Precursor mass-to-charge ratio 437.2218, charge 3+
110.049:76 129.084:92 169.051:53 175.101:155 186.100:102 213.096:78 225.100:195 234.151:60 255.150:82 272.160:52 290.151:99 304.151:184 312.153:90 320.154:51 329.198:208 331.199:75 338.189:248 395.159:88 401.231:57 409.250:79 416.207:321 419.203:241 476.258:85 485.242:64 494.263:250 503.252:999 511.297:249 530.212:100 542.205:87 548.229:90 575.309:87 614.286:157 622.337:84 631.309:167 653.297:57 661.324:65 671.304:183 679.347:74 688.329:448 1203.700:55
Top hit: HSLVGQGQSSGPR (confidence 99%)
Modifications: none
Precursor error: -7.5 ppm
Share of listed intensity explained: 51%
Bond coverage: 6 of 12
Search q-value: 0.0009
Taxon: Homo sapiens
Assignments:
225.100,b2
255.150,y2-NH3
329.198,y3
476.258,b5-H2O
485.242,y5-H2O
494.263,b5
503.252,y5
614.286,y6-NH3
622.337,b6
631.309,y6
661.324,b7-H2O
671.304,y7-NH3
679.347,b7
688.329,y7

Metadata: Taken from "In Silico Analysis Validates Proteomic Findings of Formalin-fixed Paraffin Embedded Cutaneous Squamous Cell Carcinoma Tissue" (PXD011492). Organism: Homo sapiens. The protein sample was treated with trypsin for digestion. Spectra were acquired on LTQ Orbitrap.